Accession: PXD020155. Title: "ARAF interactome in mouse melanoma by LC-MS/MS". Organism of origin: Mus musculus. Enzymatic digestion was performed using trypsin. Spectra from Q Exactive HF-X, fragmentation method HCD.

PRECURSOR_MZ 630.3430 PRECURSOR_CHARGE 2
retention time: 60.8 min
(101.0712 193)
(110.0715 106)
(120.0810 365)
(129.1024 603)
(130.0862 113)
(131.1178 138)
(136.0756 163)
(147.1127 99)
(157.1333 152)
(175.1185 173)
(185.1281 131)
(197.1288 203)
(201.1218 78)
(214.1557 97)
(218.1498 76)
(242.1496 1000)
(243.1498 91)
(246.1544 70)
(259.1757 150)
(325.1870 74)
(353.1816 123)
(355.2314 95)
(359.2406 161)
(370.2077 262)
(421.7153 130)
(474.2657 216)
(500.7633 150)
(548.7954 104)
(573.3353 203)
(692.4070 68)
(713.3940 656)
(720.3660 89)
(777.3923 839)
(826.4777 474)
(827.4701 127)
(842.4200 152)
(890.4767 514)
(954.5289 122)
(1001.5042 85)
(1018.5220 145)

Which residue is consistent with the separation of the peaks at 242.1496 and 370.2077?
The gap is 128.0581, which matches glutamine (Q), residue mass 128.0586.

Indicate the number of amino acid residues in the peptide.
Residues: 12.

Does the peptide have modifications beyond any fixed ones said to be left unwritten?
Yes. To be listed: oxidation on M7.

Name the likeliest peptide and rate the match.
GALQLGM[Oxidation]VDIAR - confident

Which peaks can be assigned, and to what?
y1	175.1185
y2	246.1544
y3	359.2406
y4	474.2657
y5	573.3353
y6	720.3660
y7	777.3923
y8	890.4767
y9	1018.5220
b3	242.1496
b4	370.2077
y7-CH4SO	713.3940
y8-CH4SO	826.4777
y9-CH4SO	954.5289
y9-NH3	1001.5042
y9-H2O++	500.7633
b4-NH3	353.1816
a2	101.0712
a3	214.1557
internal-AL-CO	157.1333
internal-AL	185.1281
internal-LQL	355.2314

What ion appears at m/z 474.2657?
For m/z 474.2657, the assignment is y4: the last 4 residues (DIAR), charge 1+.

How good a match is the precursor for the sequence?
m/z (calc) = 630.3425; error = +0.9 ppm.

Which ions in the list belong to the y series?
y1, y2, y3, y4, y5, y6, y7, y8 and y9.

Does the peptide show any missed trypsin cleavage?
Zero.